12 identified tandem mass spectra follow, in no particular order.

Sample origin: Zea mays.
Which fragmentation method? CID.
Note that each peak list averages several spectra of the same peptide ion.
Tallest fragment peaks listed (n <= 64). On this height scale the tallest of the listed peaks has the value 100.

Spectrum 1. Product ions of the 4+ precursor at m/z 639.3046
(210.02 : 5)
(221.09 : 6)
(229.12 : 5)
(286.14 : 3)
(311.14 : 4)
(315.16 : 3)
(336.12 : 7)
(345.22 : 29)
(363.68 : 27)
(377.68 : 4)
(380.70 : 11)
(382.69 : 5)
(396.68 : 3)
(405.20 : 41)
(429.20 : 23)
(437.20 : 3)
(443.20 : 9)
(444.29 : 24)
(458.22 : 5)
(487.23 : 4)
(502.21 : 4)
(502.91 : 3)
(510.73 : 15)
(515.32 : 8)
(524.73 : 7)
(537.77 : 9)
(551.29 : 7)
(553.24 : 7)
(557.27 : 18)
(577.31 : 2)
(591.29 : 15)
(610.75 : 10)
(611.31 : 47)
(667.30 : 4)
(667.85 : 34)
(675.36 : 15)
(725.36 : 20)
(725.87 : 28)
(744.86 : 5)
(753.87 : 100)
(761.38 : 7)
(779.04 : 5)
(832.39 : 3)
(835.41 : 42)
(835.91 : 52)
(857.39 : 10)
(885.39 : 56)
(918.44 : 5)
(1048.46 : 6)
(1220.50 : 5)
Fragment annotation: 221.09 b2, 229.12 int. DL, 286.14 int. GDL, 336.12 int. YGD, 345.22 y3, 377.68 b6++, 443.20 b7++, 444.29 y4, 502.91 y13+++, 515.32 y5, 524.73 b8++, 537.77 y9++, 553.24 b9++, 557.27 y14+++, 591.29 b5, 610.75 b10++, 611.31 y10++, 667.30 b11++, 667.85 y11++, 675.36 y6, 725.36 y12++, 725.87 y12++ isotope, 744.86 y13-H2O++, 753.87 y13++, 835.41 y14++, 835.91 y14++ isotope, 857.39 a7, 885.39 b7, 918.44 y8, 1048.46 b8, 1220.50 b10
Best candidate: GYVRDYMYGDLFRQDC[+57.0215]AVVAR
Confidence: high
Competing matches: none in contention
Mods: carbamidomethylation on C16
Explained intensity: 77%
Stretches of unproven order: G1-Y2, V3-D5, Q14-D15, V19-R21

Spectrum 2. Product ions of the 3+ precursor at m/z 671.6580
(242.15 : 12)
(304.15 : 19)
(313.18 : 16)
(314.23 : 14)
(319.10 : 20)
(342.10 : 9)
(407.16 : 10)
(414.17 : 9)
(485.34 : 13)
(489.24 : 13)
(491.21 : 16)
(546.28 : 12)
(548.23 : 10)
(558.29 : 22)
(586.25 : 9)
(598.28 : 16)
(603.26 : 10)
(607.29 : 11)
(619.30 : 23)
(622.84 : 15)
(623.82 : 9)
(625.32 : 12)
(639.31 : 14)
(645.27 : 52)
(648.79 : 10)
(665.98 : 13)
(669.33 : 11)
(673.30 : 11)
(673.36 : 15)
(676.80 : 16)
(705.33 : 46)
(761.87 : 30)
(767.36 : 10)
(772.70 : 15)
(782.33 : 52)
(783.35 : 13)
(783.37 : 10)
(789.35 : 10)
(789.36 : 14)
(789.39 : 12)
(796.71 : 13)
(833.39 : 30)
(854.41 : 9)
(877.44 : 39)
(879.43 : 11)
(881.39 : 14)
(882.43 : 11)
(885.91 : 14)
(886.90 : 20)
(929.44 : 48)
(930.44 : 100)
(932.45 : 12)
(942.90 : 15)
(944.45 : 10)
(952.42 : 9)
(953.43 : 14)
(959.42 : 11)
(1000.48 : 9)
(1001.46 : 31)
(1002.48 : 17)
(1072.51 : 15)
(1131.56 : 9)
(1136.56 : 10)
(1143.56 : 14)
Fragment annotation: 304.15 y2, 491.21 b4, 548.23 y4, 619.30 y11++, 645.27 y5, 665.98 precursor-NH3+++, 676.80 y12++, 705.33 y13++, 761.87 y14++, 782.33 y6, 881.39 y7, 885.91 y16++, 952.42 y8, 1136.56 y10
Best candidate: IETM[+15.9949]LGDTAIAVHPEDER
Confidence: high
Competing matches: none in contention
Mods: oxidation on M4
Explained intensity: 28%
Stretches of unproven order: I1-E2, T3-M4, A9-I10, E15-D16, E17-R18

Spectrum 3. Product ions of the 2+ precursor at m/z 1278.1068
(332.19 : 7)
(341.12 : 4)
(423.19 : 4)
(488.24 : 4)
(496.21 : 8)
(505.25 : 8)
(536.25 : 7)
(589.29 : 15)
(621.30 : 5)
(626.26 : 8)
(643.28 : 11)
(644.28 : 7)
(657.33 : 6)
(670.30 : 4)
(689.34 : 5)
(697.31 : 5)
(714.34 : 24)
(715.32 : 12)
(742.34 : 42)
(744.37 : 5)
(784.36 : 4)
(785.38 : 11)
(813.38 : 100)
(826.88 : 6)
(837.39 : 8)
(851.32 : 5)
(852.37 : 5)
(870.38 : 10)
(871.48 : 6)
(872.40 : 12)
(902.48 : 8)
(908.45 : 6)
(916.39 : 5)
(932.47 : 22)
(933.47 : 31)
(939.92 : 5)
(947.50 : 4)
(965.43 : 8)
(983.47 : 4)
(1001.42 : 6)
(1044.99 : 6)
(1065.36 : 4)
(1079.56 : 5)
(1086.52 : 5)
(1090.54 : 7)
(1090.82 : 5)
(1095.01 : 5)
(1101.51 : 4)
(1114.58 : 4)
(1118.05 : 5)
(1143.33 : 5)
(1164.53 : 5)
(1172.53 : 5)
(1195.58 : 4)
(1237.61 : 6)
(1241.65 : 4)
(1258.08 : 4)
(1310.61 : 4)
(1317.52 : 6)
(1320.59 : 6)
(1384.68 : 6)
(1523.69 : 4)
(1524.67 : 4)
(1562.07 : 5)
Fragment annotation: 332.19 y3, 423.19 int. FQF, 496.21 b4, 589.29 y5, 626.26 b5-NH3, 643.28 b5, 644.28 b5 isotope, 742.34 b6, 785.38 a7, 813.38 b7, 932.47 y8, 1090.54 y10, 1237.61 y11, 1384.68 y12
Best candidate: GYFQFVAPC[+57.0215]TFFGTPFVQEGQK
Confidence: fairly high
Competing matches: none in contention
Mods: carbamidomethylation on C9
Explained intensity: 44%
Stretches of unproven order: G1-Q4, P8-T10, G13-T14, P15-V17, Q18-E19, G20-K22

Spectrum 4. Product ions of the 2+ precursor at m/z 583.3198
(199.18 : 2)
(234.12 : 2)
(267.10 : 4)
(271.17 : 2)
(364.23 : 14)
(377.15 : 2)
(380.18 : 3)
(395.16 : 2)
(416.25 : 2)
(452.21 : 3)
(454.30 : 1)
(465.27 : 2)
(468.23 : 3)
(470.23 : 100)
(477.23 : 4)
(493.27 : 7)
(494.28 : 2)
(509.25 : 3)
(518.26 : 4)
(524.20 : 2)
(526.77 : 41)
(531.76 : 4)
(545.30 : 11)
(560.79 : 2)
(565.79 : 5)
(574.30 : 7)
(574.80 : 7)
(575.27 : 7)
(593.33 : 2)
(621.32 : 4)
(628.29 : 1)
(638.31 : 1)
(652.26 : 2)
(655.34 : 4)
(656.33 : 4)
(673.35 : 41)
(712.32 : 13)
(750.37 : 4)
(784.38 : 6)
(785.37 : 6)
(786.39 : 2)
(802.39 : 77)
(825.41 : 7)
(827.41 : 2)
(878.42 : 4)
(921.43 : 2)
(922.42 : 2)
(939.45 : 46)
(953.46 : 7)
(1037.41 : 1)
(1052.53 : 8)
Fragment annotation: 199.18 a2, 267.10 int. HE, 271.17 y2-NH3, 364.23 b3, 377.15 int. HEQ-H2O, 380.18 int. LHE, 395.16 int. HEQ, 416.25 y3, 465.27 a4, 470.23 y7++, 493.27 b4, 494.28 b4 isotope, 518.26 y8-NH3++, 524.20 int. HEQE, 526.77 y8++, 545.30 y4, 574.30 precursor-H2O++, 574.80 precursor-NH3++, 593.33 a5, 621.32 b5, 655.34 y5-H2O, 656.33 y5-NH3, 673.35 y5, 750.37 b6, 784.38 y6-H2O, 785.37 y6-NH3, 786.39 y6-NH3 isotope, 802.39 y6, 878.42 b7, 921.43 y7-H2O, 922.42 y7-NH3, 939.45 y7, 1052.53 y8
Best candidate: ILHEQEQLR
Confidence: high
Competing matches: none in contention
Mods: none
Explained intensity: 86%
Stretches of unproven order: L8-R9

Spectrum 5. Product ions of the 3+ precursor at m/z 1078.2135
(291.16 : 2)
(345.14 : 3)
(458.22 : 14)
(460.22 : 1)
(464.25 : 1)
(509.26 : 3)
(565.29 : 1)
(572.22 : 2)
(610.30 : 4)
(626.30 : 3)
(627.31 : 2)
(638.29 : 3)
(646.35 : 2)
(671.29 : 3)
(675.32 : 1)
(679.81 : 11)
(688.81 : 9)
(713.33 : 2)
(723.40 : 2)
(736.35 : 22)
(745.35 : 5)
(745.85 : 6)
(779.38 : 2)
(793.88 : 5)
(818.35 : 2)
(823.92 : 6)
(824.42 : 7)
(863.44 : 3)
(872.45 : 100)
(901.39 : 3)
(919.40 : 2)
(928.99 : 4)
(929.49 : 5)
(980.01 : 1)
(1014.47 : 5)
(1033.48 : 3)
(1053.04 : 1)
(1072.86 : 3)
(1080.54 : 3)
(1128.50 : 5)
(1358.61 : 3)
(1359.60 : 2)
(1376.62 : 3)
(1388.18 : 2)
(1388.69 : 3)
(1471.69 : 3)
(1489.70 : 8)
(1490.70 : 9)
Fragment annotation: 291.16 y3, 345.14 int. DSAA, 458.22 b5, 464.25 int. PPPTA, 509.26 y5, 565.29 int. PPPTAT, 572.22 int. PASSND, 610.30 y6, 626.30 b7, 713.33 b8, 723.40 y7, 823.92 y16++, 824.42 y16++ isotope, 863.44 y17-H2O++, 872.45 y17++, 928.99 y18++, 929.49 y18++ isotope, 1053.04 y20++, 1080.54 y10, 1128.50 b12, 1358.61 b14-H2O, 1359.60 b14-NH3, 1376.62 b14, 1388.18 y27++, 1388.69 y27++ isotope, 1471.69 b15-H2O, 1489.70 b15, 1490.70 b15 isotope
Best candidate: LDSAAPASSNDVFTLPPPTATVDELLTAFGSK
Confidence: fairly high
Competing matches: none in contention
Mods: none
Explained intensity: 69%
Stretches of unproven order: L1-A5, P6-A7, S9-V12, F13-T14, P17-V22, D23-L25, A28-F29, G30-K32

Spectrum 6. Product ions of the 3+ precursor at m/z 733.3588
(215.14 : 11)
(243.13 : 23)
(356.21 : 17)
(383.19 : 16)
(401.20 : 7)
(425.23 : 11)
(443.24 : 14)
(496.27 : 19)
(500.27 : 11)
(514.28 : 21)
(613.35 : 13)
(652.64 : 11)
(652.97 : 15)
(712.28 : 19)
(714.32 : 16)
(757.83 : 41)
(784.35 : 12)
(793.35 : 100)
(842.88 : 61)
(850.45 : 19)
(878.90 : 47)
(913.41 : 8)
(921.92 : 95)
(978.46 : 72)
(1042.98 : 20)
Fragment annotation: 215.14 a2, 243.13 b2, 356.21 b3, 401.20 int. ELSA, 425.23 b4-H2O, 443.24 b4, 496.27 b5-H2O, 514.28 b5, 613.35 b6, 652.64 y18+++, 652.97 y18+++ isotope, 714.32 y12++, 757.83 y13++, 784.35 y14-H2O++, 793.35 y14++, 842.88 y15++, 850.45 y7, 913.41 y17-NH3++, 921.92 y17++, 978.46 y18++, 1042.98 y19++
Best candidate: LELSAVASTNC[+57.0215]SDHLDRPGR
Confidence: fairly high
Competing matches: none in contention
Mods: carbamidomethylation on C11
Explained intensity: 87%
Stretches of unproven order: T9-D13, H14-R20

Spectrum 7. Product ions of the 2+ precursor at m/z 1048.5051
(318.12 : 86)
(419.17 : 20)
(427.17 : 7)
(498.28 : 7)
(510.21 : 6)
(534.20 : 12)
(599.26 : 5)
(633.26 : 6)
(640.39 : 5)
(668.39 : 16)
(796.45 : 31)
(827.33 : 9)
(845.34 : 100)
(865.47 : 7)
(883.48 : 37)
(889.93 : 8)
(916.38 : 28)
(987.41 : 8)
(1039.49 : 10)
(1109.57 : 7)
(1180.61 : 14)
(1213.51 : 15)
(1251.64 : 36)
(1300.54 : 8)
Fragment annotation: 318.12 y3, 419.17 y4, 427.17 int. PDVD, 498.28 b5, 534.20 y5, 633.26 y6, 640.39 a7, 668.39 b7, 796.45 b8, 827.33 y8-H2O, 845.34 y8, 865.47 b9-H2O, 883.48 b9, 916.38 y9, 987.41 y10, 1039.49 precursor-H2O++, 1109.57 b11, 1180.61 b12, 1213.51 y12, 1251.64 b13, 1300.54 y13
Best candidate: LAALEGLQSPEAAPDVDTPSD
Confidence: high
Competing matches: none in contention
Mods: none
Explained intensity: 96%
Stretches of unproven order: L1-E5, G6-L7, P10-E11, P14-D15, P19-D21

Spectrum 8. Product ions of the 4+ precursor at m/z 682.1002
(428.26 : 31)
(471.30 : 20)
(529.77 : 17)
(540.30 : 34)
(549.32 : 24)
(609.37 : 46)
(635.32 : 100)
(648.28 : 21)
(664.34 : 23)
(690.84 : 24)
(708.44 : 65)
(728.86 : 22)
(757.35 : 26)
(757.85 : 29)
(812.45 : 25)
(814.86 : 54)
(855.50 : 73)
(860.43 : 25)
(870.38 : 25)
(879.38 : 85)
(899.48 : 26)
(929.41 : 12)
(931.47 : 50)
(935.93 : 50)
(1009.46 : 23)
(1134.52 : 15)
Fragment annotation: 428.26 b7++, 540.30 y6, 549.32 b9++, 609.37 b5, 635.32 y14++, 664.34 b11++, 690.84 y15-H2O++, 708.44 b6, 728.86 b12++, 757.35 y16++, 757.85 y16++ isotope, 812.45 y9, 814.86 y17++, 855.50 b7, 860.43 b25+++, 870.38 y18-H2O++, 879.38 y18++, 899.48 y10, 935.93 y19++, 1009.46 y20++
Best candidate: KRPVQVFLEDDEPDSASGSKPAAPGK
Confidence: fairly high
Competing matches: none in contention
Mods: none
Explained intensity: 86%
Stretches of unproven order: K1-Q5, P13-A16, G18-K20, P21-G25

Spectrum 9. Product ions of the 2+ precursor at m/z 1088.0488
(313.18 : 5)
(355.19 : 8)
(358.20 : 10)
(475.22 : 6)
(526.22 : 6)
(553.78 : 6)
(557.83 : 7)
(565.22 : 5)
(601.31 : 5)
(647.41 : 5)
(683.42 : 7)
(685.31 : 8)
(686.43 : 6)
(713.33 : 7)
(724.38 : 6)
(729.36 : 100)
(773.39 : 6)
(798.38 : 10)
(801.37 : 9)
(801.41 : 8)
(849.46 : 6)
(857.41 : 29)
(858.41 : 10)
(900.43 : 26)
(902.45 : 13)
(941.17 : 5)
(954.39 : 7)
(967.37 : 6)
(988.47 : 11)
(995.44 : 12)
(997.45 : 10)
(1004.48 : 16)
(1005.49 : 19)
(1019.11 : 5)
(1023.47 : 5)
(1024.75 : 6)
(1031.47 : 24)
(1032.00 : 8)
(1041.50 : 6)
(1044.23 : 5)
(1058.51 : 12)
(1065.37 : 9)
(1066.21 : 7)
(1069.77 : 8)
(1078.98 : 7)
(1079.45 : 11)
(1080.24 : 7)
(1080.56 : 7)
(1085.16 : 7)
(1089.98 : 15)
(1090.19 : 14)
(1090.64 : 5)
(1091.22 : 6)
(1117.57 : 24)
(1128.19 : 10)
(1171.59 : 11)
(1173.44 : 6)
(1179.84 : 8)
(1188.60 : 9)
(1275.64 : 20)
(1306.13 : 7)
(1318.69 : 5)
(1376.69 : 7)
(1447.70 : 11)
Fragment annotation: 358.20 b3, 729.36 y7, 801.37 b7, 857.41 y9, 858.41 y9 isotope, 900.43 b8, 1004.48 y10, 1005.49 y10 isotope, 1031.47 y20++, 1058.51 b10, 1117.57 y11, 1171.59 b11, 1188.60 y12, 1275.64 y13
Best candidate: IPFEENAVSALFGAPPGTAMR
Confidence: fairly high
Competing matches: none in contention
Mods: none
Explained intensity: 46%
Stretches of unproven order: P2-F3, E4-A7, G13-A14, P15-R21

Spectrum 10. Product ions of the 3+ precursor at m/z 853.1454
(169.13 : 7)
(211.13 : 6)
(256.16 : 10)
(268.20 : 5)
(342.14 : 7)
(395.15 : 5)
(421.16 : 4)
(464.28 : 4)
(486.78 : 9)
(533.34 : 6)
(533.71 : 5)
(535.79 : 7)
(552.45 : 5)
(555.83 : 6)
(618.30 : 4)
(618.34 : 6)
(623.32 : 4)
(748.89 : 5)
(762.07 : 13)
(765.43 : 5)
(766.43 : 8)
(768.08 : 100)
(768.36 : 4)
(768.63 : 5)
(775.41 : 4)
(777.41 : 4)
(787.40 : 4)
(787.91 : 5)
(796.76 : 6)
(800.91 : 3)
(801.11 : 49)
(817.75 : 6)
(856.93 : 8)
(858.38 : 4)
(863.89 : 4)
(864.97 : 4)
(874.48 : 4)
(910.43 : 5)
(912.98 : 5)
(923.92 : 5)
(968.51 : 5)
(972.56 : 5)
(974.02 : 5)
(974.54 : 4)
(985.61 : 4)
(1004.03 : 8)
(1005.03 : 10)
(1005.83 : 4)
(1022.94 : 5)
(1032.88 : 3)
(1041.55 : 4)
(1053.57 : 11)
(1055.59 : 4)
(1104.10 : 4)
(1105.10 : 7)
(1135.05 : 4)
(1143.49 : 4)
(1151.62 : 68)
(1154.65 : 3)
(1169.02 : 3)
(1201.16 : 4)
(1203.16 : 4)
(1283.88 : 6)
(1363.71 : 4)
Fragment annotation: 256.16 b3, 464.28 y4, 486.78 y8++, 533.34 b6-H2O, 768.08 y20+++, 801.11 y21+++, 968.51 y16++, 972.56 y8, 974.02 b18++, 974.54 b18++ isotope, 985.61 b10, 1004.03 y17++, 1053.57 y18++, 1151.62 y20++, 1201.16 y21++
Best candidate: GVVPVVALLHPNEPYVVYFFLGK
Confidence: fairly high
Competing matches: none in contention
Mods: none
Explained intensity: 54%
Stretches of unproven order: G1-V2, P4-V5, L8-H10, P11-Y15, V16-Y18, F20-K23

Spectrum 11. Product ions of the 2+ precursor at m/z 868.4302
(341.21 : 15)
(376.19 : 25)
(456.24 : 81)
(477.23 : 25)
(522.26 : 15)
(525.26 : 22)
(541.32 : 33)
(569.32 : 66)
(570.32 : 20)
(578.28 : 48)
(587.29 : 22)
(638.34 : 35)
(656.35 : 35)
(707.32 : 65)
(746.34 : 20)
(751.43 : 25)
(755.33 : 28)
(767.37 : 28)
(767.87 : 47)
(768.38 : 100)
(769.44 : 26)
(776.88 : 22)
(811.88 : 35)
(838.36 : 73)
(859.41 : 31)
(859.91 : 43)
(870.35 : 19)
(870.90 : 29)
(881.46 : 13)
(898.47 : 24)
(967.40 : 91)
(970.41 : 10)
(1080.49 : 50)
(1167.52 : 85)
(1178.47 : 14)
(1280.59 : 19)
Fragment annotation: 341.21 b3, 376.19 y3, 456.24 b4, 477.23 y4, 541.32 a5, 569.32 b5, 570.32 b5 isotope, 578.28 y5, 638.34 b6-H2O, 656.35 b6, 707.32 y6, 746.34 y13-H2O++, 751.43 b7-H2O, 755.33 y13++, 769.44 b7, 811.88 y14++, 838.36 y7, 859.41 precursor-H2O++, 859.91 precursor-NH3++, 881.46 b8-NH3, 898.47 b8, 967.40 y8, 1080.49 y9, 1167.52 y10, 1280.59 y11
Best candidate: ILNDLSLEMETTSNR
Confidence: high
Competing matches: none in contention
Mods: none
Explained intensity: 75%
Stretches of unproven order: S13-R15

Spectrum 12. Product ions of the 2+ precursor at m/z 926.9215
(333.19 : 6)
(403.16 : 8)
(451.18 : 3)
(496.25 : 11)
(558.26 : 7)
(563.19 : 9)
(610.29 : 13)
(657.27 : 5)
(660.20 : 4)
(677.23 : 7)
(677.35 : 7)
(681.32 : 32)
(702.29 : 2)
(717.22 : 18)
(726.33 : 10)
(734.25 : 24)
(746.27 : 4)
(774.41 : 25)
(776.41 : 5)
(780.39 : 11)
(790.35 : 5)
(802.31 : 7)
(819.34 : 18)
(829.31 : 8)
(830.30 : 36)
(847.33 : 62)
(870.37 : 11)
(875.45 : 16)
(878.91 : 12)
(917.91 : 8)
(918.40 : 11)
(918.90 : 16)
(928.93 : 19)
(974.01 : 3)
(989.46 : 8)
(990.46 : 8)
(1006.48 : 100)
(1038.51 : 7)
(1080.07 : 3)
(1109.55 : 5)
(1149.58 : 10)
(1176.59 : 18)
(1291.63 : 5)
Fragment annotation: 333.19 y2, 403.16 b3, 496.25 y3, 563.19 b4, 610.29 y4, 660.20 b5-NH3, 677.23 b5, 681.32 y5, 717.22 b6-NH3, 734.25 b6, 780.39 y6, 790.35 y13++, 819.34 a7, 830.30 b7-NH3, 847.33 b7, 870.37 y14++, 917.91 precursor-H2O++, 918.40 precursor-H2O++ isotope, 918.90 precursor-H2O++ 2nd isotope, 989.46 y8-NH3, 990.46 y8-NH3 isotope, 1006.48 y8, 1176.59 y10
Best candidate: IC[+57.0215]EC[+57.0215]NGLPEVANYWK
Confidence: high
Competing matches: none in contention
Mods: carbamidomethylation on C2 and carbamidomethylation on C4
Explained intensity: 73%
Stretches of unproven order: P8-E9, W14-K15